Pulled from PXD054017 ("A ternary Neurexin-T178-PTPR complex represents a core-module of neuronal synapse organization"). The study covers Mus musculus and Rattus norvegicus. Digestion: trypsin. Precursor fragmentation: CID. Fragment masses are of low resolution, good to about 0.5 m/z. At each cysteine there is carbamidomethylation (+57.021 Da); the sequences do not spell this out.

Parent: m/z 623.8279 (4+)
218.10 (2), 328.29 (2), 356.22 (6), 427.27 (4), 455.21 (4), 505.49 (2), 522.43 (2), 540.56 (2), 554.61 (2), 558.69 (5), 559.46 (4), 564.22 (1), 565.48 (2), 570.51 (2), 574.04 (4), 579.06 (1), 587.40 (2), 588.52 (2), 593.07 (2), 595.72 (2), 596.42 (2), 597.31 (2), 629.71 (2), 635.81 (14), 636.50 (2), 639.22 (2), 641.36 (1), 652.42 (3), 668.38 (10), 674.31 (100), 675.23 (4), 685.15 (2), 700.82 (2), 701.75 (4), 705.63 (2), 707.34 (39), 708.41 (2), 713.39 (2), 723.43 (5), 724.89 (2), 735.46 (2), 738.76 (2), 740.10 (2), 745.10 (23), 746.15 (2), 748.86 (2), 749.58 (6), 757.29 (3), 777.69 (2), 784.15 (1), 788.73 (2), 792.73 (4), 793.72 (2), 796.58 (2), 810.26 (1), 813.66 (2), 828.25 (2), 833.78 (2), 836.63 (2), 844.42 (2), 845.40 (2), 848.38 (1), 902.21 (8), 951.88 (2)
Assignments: [(218.10, "y2"), (674.31, "y19^3"), (707.34, "y20^3"), (745.10, "y21^3"), (356.22, "b3-H2O"), (455.21, "b4-H2O"), (635.81, "y12^2 or y18^3")]
Sequence: EMLVDGQTHLVLIREEAGAPDAK
Match probability: 99%
Modified residues: none
Intensity explained: 57%
Bond coverage: 4 of 22
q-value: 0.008
Neutral mass: 2491.282 Da
Residues whose order the peaks leave open: E1-M2, D5-D21, A22-K23